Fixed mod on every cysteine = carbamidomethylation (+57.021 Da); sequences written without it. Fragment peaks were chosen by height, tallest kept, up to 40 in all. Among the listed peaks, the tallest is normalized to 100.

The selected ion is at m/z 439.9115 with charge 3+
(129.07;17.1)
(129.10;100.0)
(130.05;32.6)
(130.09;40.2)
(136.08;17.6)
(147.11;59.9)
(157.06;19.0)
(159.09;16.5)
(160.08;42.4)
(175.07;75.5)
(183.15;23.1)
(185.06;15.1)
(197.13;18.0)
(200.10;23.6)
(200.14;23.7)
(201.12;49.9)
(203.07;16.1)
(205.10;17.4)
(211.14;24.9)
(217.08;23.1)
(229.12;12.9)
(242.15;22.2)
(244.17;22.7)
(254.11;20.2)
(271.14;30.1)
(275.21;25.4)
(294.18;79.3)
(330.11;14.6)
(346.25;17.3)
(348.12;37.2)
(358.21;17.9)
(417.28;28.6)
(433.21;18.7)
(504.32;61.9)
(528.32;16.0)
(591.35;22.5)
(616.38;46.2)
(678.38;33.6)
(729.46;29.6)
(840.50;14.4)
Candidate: MTDIQIAQAAKK [very high]
Calculated monoisotopic mass: 1316.7122 Da
Error: +0.3 ppm
Bonds covered: 7 of 11
Protein match: Formate--tetrahydrofolate ligase (fhs, Q8RHF4)
Residues: 1-12
Identified fragments:
  129.10 y1-H2O+
  147.11 y1+
  616.38 y6+
  130.09 y1-NH3+
  348.12 b3+
  271.14 int(AQA)
  729.46 y7+
  417.28 y4+
  275.21 y2+
  205.10 a2+
  346.25 y3+
  528.32 y5-NH3+
  330.11 b3-H2O+
  840.50 y8-NH3+

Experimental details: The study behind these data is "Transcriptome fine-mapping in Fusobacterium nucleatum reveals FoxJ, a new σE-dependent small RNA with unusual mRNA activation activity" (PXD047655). Sample: Fusobacterium nucleatum subsp. nucleatum ATCC 23726. Sample details: strain: ATCC 23726; material: cells; genome: NZ_CP028109.1. Protein cleavage by trypsin. Note that the data were acquired on Orbitrap Fusion with HCD fragmentation.